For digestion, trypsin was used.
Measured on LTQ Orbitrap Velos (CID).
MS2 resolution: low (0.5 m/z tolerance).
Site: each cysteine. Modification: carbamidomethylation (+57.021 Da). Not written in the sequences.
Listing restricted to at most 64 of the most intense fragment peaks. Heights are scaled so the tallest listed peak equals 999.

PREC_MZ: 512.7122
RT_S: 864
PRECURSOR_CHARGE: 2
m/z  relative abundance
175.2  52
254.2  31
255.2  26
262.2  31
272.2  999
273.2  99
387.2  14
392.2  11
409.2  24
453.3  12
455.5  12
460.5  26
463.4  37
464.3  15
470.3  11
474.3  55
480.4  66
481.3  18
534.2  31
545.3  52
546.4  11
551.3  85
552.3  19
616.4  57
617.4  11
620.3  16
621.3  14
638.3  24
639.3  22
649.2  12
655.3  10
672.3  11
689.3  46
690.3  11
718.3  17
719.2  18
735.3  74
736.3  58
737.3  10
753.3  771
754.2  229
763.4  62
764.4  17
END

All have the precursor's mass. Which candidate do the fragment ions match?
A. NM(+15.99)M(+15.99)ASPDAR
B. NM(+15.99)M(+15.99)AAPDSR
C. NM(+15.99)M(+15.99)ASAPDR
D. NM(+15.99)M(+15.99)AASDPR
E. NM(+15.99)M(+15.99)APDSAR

Answer: D (NM(+15.99)M(+15.99)AASDPR). The counts of b and y ions that match are 9 for A, 11 for B, 12 for C, 14 for D and 9 for E.

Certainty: 99%
Fragment assignments: 175.2 = y1; 254.2 = y2-18; 262.2 = b2; 272.2 = y2; 409.2 = b3; 474.3 = y4; 534.2 = b5-17; 545.3 = y5; 546.4 = y5 13C; 551.3 = b5; 552.3 = b5 13C; 616.4 = y6; 617.4 = y6 13C; 638.3 = b6; 735.3 = b7-18; 753.3 = b7; 754.2 = b7 13C; 763.4 = y7; 764.4 = y7 13C